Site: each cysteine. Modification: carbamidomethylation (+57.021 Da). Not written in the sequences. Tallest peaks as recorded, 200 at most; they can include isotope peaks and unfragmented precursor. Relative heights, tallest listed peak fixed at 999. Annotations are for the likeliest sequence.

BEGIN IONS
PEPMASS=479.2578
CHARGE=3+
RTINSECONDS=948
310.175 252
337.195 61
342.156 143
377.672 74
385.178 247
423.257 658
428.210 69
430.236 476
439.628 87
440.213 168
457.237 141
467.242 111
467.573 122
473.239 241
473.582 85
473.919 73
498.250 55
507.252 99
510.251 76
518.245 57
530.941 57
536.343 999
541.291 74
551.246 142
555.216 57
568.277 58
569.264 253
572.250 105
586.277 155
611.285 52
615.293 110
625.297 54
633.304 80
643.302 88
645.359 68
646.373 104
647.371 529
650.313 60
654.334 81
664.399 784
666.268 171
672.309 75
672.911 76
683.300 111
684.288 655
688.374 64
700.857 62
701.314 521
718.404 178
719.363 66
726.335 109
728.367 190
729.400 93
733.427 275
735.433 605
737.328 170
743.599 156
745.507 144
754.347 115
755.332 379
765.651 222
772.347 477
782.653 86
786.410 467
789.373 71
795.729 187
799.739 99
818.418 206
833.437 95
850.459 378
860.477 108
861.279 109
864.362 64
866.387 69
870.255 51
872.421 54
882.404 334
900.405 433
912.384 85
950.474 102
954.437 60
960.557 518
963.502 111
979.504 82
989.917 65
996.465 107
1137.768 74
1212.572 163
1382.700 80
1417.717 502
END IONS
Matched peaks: 310.175 (y2), 342.156 (b6-H2O²⁺), 377.672 (b7-H2O²⁺), 423.257 (y3), 428.210 (int DAQL), 440.213 (b4-NH3), 457.237 (b4), 473.239 (precursor-H2O³⁺), 473.582 (precursor-NH3³⁺), 473.919 (precursor-NH3³⁺+i), 498.250 (b9-H2O²⁺), 507.252 (b9²⁺), 536.343 (y4), 568.277 (b5-H2O), 569.264 (b5-NH3), 586.277 (b5), 647.371 (y5-NH3), 654.334 (y11²⁺), 664.399 (y5), 683.300 (b6-H2O), 684.288 (b6-NH3), 701.314 (b6), 718.404 (y6-NH3), 735.433 (y6), 754.347 (b7-H2O), 755.332 (b7-NH3), 772.347 (b7), 833.437 (y7-NH3), 850.459 (y7), 882.404 (b8-H2O), 900.405 (b8), 979.504 (y8), 996.465 (b9-NH3)
Best candidate: QKAEEDAQLLYK
P(correct): 0.99
Other possibilities: none
Mods: none | Theoretical neutral mass: 1434.7355 Da | Precursor error: +11.2 ppm | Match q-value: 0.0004 | Order not shown by the fragments: K2-E4, Y11-K12

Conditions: Material from Pythium sp. PV So7 was analysed. Recorded for this sample: strain: Pi-S; material: cell-free culture filtrate; medium: Sabouraud dextrose broth; time: 7 days; treatment: 37 °C (body temperature). Peptides were generated by digestion with trypsin. Instrument for these spectra: Bruker Daltonics micrOTOF series.